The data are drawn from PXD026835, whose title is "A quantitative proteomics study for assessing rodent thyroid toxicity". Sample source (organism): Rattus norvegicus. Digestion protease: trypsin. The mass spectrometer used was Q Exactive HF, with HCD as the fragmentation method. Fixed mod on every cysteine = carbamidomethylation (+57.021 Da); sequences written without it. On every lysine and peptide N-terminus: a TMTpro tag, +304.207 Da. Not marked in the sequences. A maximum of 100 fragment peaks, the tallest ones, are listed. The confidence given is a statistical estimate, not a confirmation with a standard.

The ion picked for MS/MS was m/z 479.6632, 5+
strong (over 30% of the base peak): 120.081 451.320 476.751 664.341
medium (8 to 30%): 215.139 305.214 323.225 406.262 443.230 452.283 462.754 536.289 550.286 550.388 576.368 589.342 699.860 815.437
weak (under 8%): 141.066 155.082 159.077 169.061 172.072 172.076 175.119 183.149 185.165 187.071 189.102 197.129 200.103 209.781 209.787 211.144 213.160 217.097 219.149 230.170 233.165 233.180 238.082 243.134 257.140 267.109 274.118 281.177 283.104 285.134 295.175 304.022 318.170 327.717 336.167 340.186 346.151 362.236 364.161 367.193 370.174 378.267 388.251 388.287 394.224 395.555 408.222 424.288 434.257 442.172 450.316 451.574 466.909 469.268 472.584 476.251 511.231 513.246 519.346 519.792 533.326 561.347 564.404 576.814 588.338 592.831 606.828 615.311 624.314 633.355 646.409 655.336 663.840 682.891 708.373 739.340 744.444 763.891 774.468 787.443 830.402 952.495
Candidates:
1. FHPEHFLDAQGNFVK 99%
Mods: only the fixed ones
Theoretical neutral mass: 2393.2777 Da
Error: +0.8 ppm
Intensity explained: 64%
Backbone bonds with an ion: 11 of 14
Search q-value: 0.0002
Stretches of unproven order: P3-E4, G11-F13
What each peak is: 451.320 -> y1+, 550.388 -> y2+, 452.283 -> b1+, 589.342 -> b2+, 295.175 -> b2++, 815.437 -> b4+, 408.222 -> b4++, 952.495 -> b5+, 476.751 -> b5++, 318.170 -> b5+++, 550.286 -> b6++, 367.193 -> b6+++, 606.828 -> b7++, 664.341 -> b8++, 443.230 -> b8+++, 699.860 -> b9++, 466.909 -> b9+++, 763.891 -> b10++, 655.336 -> b8-H2O++, 424.288 -> a1+, 561.347 -> a2+, 787.443 -> a4+, 159.077 -> int(DA-CO), 172.072 -> int(GN), 187.071 -> int(DA), 200.103 -> int(AQ), 257.140 -> int(HF-CO), 267.109 -> int(EH), 285.134 -> int(HF), 346.151 -> int(HPE-H2O), 364.161 -> int(HPE), 511.231 -> int(PEHF), 513.246 -> int(HFLD), 624.314 -> int(PEHFL), 739.340 -> int(PEHFLD), 120.081 -> immonium F, 305.214 -> cleaved tag